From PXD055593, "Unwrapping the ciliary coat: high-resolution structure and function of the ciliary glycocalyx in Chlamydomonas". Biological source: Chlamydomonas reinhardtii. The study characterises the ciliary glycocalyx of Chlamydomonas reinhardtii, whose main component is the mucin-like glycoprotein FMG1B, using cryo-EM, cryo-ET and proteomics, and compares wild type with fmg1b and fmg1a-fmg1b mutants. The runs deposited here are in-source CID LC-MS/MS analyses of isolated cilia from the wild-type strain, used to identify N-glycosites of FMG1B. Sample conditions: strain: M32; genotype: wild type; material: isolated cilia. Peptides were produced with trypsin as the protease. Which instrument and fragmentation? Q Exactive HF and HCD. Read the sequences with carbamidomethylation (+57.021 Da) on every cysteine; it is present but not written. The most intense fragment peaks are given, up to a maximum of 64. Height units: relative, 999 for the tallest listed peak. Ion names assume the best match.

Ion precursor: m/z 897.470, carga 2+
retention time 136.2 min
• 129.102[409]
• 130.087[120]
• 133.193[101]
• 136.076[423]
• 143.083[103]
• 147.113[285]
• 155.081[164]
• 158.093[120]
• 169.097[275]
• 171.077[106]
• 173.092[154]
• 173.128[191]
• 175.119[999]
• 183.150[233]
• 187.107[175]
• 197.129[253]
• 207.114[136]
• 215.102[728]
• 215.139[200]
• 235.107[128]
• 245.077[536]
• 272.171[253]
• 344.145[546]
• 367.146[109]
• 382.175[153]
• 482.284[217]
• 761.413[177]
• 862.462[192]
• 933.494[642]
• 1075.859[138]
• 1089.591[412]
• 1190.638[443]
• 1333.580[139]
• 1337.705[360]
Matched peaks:
155.081	int. AT-H2O
158.093	y1-NH3
173.092	int. AT
175.119	y1
187.107	a2
197.129	int. TL-H2O
215.102	b2
215.139	int. TL
245.077	int. DE
344.145	b3
761.413	y7
862.462	y8
933.494	y9
1089.591	y11
1190.638	y12
1337.705	y13
Best hit: VDEIFTGVATAETTLAR (prob. 0.99)
Modifications: none
Molecular formula: C78H128N20O28
Calculated monoisotopic mass: 1792.9207 Da
Share of listed intensity explained: 63%
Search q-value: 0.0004
Protein match: Uncharacterized protein (CHLRE_14g611100v5, A0A2K3CX87)
Protein positions: 209-225